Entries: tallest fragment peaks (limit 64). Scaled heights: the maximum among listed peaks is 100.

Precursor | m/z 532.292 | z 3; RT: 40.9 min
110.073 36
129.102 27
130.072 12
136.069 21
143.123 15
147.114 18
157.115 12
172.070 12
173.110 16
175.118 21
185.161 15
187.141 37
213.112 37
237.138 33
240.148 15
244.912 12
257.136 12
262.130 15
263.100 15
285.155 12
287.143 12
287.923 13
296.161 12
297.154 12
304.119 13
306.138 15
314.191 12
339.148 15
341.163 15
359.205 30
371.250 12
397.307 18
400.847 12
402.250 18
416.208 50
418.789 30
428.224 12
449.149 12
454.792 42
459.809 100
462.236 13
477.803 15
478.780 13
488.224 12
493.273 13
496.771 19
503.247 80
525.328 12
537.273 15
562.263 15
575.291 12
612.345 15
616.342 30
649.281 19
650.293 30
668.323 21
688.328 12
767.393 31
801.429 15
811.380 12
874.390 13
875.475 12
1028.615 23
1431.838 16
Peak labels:
- 147.11: y1
- 416.21: y4
- 503.25: y5
- 616.34: y6
- 237.14: b2
- 537.27: b5
- 668.32: b6
- 767.39: b7
- 129.10: y1-H2O
- 110.07: immonium H
Best candidate: VHKGDMVLVISGPDK (0.99)
Elemental formula: C70H119N19O21S
Intensity explained: 26%
Bond coverage: 8 of 14
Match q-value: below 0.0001
From protein: Large ribosomal subunit protein uL24 (rplX, Q8NSZ3)
Species: Corynebacterium glutamicum

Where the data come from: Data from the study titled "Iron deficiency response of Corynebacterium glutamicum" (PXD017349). Origin (species): Corynebacterium glutamicum ATCC 13032. Sample conditions: strain: ATCC 13032; genotype: wild type; material: cells; medium: glucose minimal medium; time: late exponential phase; treatment: regular iron; dose: 36 µM iron. The protease used was trypsin. The instrument was TripleTOF 6600.